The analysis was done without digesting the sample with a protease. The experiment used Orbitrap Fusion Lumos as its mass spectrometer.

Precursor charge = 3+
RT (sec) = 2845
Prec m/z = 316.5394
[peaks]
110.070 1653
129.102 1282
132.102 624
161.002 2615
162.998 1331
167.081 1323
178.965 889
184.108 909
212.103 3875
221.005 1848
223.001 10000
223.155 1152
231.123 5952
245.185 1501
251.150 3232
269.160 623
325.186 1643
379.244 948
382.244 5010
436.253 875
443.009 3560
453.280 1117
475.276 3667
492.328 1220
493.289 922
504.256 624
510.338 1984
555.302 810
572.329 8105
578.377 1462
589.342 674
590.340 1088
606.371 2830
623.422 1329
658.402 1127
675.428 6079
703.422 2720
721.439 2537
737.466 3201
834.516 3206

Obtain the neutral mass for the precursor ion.
946.596 Da; that is (m/z − 1.00728) times 3.

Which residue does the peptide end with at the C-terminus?
Residue: leucine or isoleucine (L/I).

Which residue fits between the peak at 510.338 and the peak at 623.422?
The separation is 113.084, consistent with leucine or isoleucine (L/I) at residue mass 113.084.

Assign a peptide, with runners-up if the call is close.
IPNLKHLL - 0.99

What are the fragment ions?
{"immonium H": 110.070, "y1": 132.102, "y2": 245.185, "b3": 325.186, "internal-LKH": 379.244, "y3": 382.244, "internal-PNLK": 453.280, "y4-H2O": 492.328, "internal-NLKH": 493.289, "y4": 510.338, "internal-PNLKH": 590.340, "y5": 623.422, "a6": 675.428, "b6": 703.422, "y6": 737.466, "y7": 834.516}

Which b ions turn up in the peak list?
b3 and b6.

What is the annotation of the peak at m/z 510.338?
m/z 510.338 is assigned as y4, that is, the last 4 residues (KHLL), charge 1+.